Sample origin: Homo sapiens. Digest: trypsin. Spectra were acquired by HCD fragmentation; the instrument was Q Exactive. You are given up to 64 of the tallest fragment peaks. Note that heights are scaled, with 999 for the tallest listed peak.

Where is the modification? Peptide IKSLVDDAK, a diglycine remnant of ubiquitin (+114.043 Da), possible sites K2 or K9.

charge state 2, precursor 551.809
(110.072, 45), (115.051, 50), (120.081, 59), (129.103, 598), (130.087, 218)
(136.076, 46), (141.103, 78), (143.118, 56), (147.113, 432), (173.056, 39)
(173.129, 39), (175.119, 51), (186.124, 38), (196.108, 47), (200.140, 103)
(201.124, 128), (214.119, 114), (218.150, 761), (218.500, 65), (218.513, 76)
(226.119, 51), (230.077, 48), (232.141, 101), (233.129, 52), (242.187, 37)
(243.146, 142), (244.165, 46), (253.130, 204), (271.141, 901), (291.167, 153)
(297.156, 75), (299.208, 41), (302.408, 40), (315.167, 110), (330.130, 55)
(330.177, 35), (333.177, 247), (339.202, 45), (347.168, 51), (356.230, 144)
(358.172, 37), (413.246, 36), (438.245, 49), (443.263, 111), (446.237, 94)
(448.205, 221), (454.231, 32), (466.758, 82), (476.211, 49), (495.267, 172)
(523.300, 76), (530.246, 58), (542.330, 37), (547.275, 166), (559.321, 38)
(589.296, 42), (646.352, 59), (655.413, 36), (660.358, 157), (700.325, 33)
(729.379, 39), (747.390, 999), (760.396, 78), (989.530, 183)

The modified residue is K2: IK(+114.04)SLVDDAK. Localization to K2 is in line with y1 at 147.113, y2 at 218.150 and y7 at 747.390; localization to K9 is not.

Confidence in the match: 0.99
Matched peaks: 129.103 = y1-H2O | 130.087 = y1-NH3 | 147.113 = y1 | 200.140 = y2-H2O | 201.124 = y2-NH3 | 218.150 = y2 | 315.167 = y3-H2O | 330.130 = VDD internal | 330.177 = K(+114.04)S internal | 333.177 = y3 | 339.202 = b2-NH3 | 356.230 = b2 | 443.263 = b3 | 448.205 = y4 | 495.267 = y8^2 | 530.246 = y5-NH3 | 542.330 = K(+114.04)SLV internal | 547.275 = y5 | 655.413 = b5 | 660.358 = y6 | 729.379 = y7-H2O | 747.390 = y7 | 989.530 = y8